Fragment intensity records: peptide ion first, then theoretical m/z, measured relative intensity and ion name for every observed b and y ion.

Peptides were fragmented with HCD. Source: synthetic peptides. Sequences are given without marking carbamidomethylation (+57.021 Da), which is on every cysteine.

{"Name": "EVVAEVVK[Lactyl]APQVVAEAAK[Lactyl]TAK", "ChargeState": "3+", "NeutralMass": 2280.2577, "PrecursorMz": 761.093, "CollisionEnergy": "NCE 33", "peak_list": [[147.113,22,"y1"],[218.150,10,"y2"],[229.118,44,"b2"],[319.198,20,"y3"],[328.187,23,"b3"],[399.224,31,"b4"],[463.763,3,"b8^2"],[519.314,19,"y4"],[528.266,30,"b5"],[590.351,24,"y5"],[627.335,35,"b6"],[642.862,25,"y12^2"],[661.388,34,"y6"],[678.380,6,"y13^2"],[726.403,13,"b7"],[790.430,44,"y7"],[861.468,100,"y8"],[926.519,12,"b8"],[960.536,85,"y9"],[997.556,17,"b9"],[1059.604,49,"y10"],[1187.663,6,"y11"],[1284.716,62,"y12"],[1355.753,10,"y13"]]}

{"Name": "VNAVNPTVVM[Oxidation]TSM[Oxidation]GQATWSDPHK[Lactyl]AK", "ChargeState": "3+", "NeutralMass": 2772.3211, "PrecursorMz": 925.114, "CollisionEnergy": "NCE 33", "peak_list": [[147.113,12,"y1"],[214.119,76,"b2"],[218.150,6,"y2"],[285.156,100,"b3"],[326.692,5,"y5^2"],[384.224,10,"b4"],[418.266,16,"y3"],[498.267,5,"b5"],[652.378,89,"y5"],[767.405,5,"y6"],[854.437,13,"y7"],[1040.516,8,"y8"],[1141.564,12,"y9"],[1212.601,7,"y10"],[1397.681,9,"y12"],[1632.772,4,"b16"]]}

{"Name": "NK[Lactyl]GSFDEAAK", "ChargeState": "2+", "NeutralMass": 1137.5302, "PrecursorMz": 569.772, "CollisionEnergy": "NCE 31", "peak_list": [[147.113,100,"y1"],[218.150,9,"y2"],[267.132,9,"y5^2"],[289.187,8,"y3"],[315.166,41,"b2"],[384.182,12,"y7^2"],[418.230,23,"y4"],[459.220,2,"b4"],[533.257,12,"y5"],[680.325,13,"y6"],[767.357,14,"y7"],[824.378,40,"y8"],[1024.495,6,"y9"]]}

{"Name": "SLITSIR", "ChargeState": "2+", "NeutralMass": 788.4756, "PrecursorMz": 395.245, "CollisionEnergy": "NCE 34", "peak_list": [[175.119,27,"y1"],[201.123,20,"b2"],[238.645,1,"y4^2"],[288.203,3,"y2"],[295.187,1,"y5^2"],[314.207,1,"b3"],[375.235,9,"y3"],[415.255,1,"b4"],[476.283,53,"y4"],[589.367,100,"y5"],[702.451,3,"y6"]]}